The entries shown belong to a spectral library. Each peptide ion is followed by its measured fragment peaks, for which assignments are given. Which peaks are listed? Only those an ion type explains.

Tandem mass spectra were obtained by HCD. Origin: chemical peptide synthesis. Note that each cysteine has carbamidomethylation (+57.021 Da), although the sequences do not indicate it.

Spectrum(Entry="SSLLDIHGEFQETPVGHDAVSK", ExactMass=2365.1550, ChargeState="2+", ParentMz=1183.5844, peak_mz=[1737.843, 1600.779, 1457.706, 1414.694, 1174.566, 1139.579, 1110.537, 1101.540, 1096.536, 1067.012, 1017.479, 983.460, 952.479, 925.949, 909.483, 869.412, 766.409, 713.357, 629.352, 519.273, 516.265, 404.248], int=[220, 335, 308, 147, 999, 167, 176, 167, 142, 495, 277, 158, 144, 533, 376, 337, 468, 193, 152, 214, 267, 206], label=["y16", "y15", "b13", "y13", "prec-H2O++", "y11", "b21++", "b21-H2O++", "y20++", "b20++", "b19++", "y18++", "b9", "y17++", "y9", "y16++", "b7", "y7", "b6", "y5", "b5", "y4"])
ID confidence: firm, 99%